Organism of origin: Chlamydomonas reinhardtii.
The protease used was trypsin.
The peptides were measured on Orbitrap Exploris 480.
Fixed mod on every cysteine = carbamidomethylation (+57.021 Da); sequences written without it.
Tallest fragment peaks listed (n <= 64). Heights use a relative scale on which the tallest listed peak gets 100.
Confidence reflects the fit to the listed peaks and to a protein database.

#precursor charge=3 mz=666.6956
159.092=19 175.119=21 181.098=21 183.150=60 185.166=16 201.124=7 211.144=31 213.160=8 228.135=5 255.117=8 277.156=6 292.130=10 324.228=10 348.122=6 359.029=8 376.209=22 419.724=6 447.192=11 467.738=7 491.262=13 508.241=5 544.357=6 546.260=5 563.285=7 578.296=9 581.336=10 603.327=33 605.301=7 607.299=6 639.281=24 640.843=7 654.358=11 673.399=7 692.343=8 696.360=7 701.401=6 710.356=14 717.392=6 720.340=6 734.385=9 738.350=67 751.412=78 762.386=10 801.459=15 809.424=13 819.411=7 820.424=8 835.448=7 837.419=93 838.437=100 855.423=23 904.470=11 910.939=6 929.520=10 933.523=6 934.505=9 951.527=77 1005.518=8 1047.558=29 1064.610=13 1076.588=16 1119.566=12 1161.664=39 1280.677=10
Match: KYSEMVVPILSPD[Dehydrated]PAKNK - very low
Fragment annotation: 838.437 -> y8; 837.419 -> b7; 751.412 -> y7; 951.527 -> y9; 738.350 -> b6; 183.150 -> PI-28 internal; 1161.664 -> y11; 211.144 -> PI internal; 1047.558 -> b9; 639.281 -> b5; 376.209 -> y7(2+); 181.098 -> b3-18(2+); 710.356 -> a6; 809.424 -> a7; 491.262 -> PD[Dehydrated]PAK internal; 1064.610 -> y10; 654.358 -> y6; 447.192 -> SEMV internal; 581.336 -> y11(2+); 292.130 -> PD[Dehydrated]P internal; 324.228 -> PIL internal; 734.385 -> y7-17; 934.505 -> y9-17; 820.424 -> y8-18; 819.411 -> b7-18; 201.124 -> LS internal; 605.301 -> PD[Dehydrated]PAKN internal; 467.738 -> b8(2+); 933.523 -> y9-18; 419.724 -> y8(2+); 720.340 -> b6-18; 348.122 -> SEM internal; 508.241 -> b4